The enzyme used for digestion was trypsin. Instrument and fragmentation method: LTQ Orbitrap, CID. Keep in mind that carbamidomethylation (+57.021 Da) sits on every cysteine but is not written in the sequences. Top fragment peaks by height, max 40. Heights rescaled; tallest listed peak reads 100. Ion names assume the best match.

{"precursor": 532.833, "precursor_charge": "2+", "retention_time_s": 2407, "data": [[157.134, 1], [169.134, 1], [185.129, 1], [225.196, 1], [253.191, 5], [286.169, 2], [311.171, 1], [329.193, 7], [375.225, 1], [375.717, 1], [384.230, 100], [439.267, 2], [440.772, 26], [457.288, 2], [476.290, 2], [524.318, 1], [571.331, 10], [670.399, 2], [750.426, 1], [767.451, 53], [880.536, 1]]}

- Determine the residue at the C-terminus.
  Arginine, R.

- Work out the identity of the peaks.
  329.193 -> y3, 457.288 -> y4, 571.331 -> y5, 286.169 -> y5^2+, 670.399 -> y6, 767.451 -> y7, 384.230 -> y7^2+, 880.536 -> y8, 440.772 -> y8^2+, 476.290 -> y9^2+, 185.129 -> b2, 750.426 -> y7-NH3, 375.717 -> y7-NH3^2+, 157.134 -> a2, 524.318 -> prec-NH3^2+, 311.171 -> int. PVN, 439.267 -> int. PVNK

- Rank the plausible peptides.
  LAIPVNKPGR (almost certain, 99%)

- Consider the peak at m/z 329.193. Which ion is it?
  What appears at m/z 329.193 is y3, namely the last 3 residues (PGR), charge 1+.

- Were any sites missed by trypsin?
  There are none.

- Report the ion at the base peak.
  m/z 384.230 is labelled y7^2+, which refers to the last 7 residues (PVNKPGR), charge 2+.